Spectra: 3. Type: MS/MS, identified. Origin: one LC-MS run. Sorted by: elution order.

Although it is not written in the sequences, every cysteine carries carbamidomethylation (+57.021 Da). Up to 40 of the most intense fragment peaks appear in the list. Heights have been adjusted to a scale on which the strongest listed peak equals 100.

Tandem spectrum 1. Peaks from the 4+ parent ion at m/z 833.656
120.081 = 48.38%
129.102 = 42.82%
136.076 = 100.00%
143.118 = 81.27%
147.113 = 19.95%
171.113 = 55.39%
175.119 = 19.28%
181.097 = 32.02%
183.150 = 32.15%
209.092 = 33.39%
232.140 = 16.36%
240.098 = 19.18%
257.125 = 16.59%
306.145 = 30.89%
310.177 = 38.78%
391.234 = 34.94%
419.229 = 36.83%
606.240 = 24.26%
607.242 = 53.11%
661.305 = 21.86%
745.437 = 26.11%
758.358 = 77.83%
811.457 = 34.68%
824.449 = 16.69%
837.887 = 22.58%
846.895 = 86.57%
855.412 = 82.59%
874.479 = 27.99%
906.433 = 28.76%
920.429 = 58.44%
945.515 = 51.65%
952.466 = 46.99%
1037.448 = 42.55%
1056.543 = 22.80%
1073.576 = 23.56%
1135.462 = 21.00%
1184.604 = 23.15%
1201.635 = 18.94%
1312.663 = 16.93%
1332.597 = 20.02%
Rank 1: AVETKDERFEQSASNFYQQQAEGHKLYK
Reliability: strong
Runners-up: none
Peak identities: 120.081 -> imm(F), 129.102 -> y(1)-18, 136.076 -> imm(Y), 143.118 -> a(2), 147.113 -> y(1), 171.113 -> b(2), 257.125 -> QQ internal, 310.177 -> y(2), 745.437 -> y(6), 837.887 -> b(15)-18^2, 846.895 -> b(15)^2, 874.479 -> y(7), 920.429 -> b(16)^2, 945.515 -> y(8), 1056.543 -> y(9)-17, 1073.576 -> y(9), 1184.604 -> y(10)-17, 1201.635 -> y(10), 1312.663 -> y(11)-17

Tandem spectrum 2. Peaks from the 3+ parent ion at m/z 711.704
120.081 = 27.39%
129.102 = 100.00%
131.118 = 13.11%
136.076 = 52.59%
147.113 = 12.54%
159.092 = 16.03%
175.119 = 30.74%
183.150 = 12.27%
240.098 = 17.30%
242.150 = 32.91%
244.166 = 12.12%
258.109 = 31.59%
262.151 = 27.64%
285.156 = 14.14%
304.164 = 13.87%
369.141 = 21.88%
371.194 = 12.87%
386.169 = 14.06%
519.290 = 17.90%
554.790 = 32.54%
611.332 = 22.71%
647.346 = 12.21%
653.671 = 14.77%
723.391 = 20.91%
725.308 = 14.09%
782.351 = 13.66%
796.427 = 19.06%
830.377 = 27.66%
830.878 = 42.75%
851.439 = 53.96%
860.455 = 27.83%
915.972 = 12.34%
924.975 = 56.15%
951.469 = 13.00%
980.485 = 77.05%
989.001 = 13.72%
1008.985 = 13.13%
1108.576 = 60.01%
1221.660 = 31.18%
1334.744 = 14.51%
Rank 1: (+43.01)-LQEQEQLLKEGFQKESR
Reliability: very strong
Runners-up: none
Peak identities: 120.081 -> imm(F), 129.102 -> a(1), 175.119 -> y(1), 240.098 -> QE-18 internal, 242.150 -> QL internal, 258.109 -> QE internal, 262.151 -> y(2), 285.156 -> b(2), 371.194 -> EQL internal, 386.169 -> QEQ internal, 519.290 -> y(4), 554.790 -> y(9)^2, 611.332 -> y(10)^2, 647.346 -> y(5), 723.391 -> y(12)-17^2, 796.427 -> y(13)^2, 851.439 -> y(7), 860.455 -> y(14)^2, 915.972 -> y(15)-18^2, 924.975 -> y(15)^2, 980.485 -> y(8), 989.001 -> y(16)^2, 1108.576 -> y(9), 1221.660 -> y(10), 1334.744 -> y(11)

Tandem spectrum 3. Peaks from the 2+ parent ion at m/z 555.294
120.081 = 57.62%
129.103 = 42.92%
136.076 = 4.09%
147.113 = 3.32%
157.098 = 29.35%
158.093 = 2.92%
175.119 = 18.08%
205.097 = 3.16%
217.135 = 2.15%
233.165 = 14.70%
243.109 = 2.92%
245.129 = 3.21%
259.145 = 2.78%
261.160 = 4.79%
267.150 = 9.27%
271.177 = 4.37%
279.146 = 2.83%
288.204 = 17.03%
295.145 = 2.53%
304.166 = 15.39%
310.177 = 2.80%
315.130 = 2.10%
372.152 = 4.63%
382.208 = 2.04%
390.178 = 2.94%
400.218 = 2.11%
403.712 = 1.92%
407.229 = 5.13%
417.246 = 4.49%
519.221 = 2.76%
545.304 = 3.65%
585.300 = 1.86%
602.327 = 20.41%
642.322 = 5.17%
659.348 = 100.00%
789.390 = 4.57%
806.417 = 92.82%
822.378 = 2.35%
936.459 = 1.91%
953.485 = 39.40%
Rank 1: (+43.01)-LFFGGQELR
Reliability: very strong
Runners-up: none
Peak identities: 120.081 -> imm(F), 129.103 -> a(1), 157.098 -> b(1), 158.093 -> y(1)-17, 175.119 -> y(1), 205.097 -> FG internal, 243.109 -> GGQ internal, 267.150 -> FF-28 internal, 271.177 -> y(2)-17, 288.204 -> y(2), 295.145 -> FF internal, 304.166 -> b(2), 315.130 -> GQE internal, 372.152 -> GGQE internal, 390.178 -> FGGQ internal, 400.218 -> y(3)-17, 403.712 -> y(7)^2, 417.246 -> y(3), 545.304 -> y(4), 585.300 -> y(5)-17, 602.327 -> y(5), 642.322 -> y(6)-17, 659.348 -> y(6), 789.390 -> y(7)-17, 806.417 -> y(7), 822.378 -> b(7), 936.459 -> y(8)-17, 953.485 -> y(8)

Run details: The sample was sourced from Homo sapiens. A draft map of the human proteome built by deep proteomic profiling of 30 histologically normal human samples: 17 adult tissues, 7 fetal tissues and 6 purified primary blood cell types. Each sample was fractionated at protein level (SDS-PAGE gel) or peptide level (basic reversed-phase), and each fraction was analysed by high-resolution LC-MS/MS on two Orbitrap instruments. The sample: clinical group: histologically normal; time: adult; material: natural killer cells; extract: basic reversed-phase peptide fractionation; method: basic reversed-phase fractionation, LTQ Orbitrap Elite; fraction: 28. The peptides result from digestion with trypsin. Fragmentation technique: HCD.